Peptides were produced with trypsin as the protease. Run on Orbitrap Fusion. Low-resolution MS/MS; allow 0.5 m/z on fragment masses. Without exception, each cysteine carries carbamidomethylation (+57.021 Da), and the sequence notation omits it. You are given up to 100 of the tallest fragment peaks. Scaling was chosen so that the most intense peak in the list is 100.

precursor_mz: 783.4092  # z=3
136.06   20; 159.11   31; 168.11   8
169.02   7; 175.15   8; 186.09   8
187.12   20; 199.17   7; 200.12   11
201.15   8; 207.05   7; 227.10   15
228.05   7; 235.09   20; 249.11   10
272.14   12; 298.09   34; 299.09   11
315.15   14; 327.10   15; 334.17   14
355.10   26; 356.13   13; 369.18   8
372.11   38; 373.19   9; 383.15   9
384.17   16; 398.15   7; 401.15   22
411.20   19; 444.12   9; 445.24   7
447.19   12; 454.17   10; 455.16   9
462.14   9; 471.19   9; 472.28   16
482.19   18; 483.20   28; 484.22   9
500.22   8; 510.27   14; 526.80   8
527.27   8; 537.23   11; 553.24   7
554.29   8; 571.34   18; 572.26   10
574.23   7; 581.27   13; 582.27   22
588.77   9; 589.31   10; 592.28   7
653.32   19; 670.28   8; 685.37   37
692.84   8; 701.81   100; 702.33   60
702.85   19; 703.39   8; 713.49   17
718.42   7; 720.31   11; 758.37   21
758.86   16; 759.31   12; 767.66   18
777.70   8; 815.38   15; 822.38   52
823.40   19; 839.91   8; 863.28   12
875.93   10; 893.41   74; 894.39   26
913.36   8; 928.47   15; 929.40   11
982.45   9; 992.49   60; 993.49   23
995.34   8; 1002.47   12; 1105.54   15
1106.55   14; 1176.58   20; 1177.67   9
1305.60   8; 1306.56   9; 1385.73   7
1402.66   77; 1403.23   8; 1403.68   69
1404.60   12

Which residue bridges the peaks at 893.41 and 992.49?
Measured gap 99.08 versus residue mass 99.07: a match to valine (V).

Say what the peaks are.
175.15 is y1, 401.15 is y3, 472.28 is y4, 571.34 is y5, 685.37 is y6, 822.38 is y7, 893.41 is y8, 447.19 is y8(2+), 992.49 is y9, 1105.54 is y10, 369.18 is y10(3+), 1176.58 is y11, 589.31 is y11(2+), 1305.60 is y12, 1402.66 is y13, 701.81 is y13(2+), 758.37 is y14(2+), 839.91 is y15(2+), 875.93 is y16(2+), 186.09 is b2, 372.11 is b3, 500.22 is b4, 670.28 is b6, 383.15 is y3-H2O, 384.17 is y3-NH3, 454.17 is y4-H2O, 554.29 is y5-NH3, 1385.73 is y13-NH3, 692.84 is y13-H2O(2+), 168.11 is b2-H2O, 355.10 is b3-NH3, 482.19 is b4-H2O, 483.20 is b4-NH3, 581.27 is b5-H2O, 582.27 is b5-NH3, 815.38 is b7-H2O, 928.47 is b8-H2O, 653.32 is y12(2+) or b6-NH3, 777.70 is precursor-H2O(3+), 136.06 is imm(Y), 159.11 is imm(W), 373.19 is b3+i, 484.22 is b4-NH3+i, 823.40 is y7+i, 894.39 is y8+i, 993.49 is y9+i, 1177.67 is y11+i

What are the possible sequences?
#1 QGWQVAYLPEALVAHNVAPER | 0.99

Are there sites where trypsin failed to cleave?
No, none.

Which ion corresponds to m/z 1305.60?
m/z 1305.60 is assigned as y12, that is, the last 12 residues (EALVAHNVAPER), charge 1+.

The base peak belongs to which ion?
The ion y13(2+) gives the peak at m/z 701.81; it corresponds to the last 13 residues (PEALVAHNVAPER), charge 2+.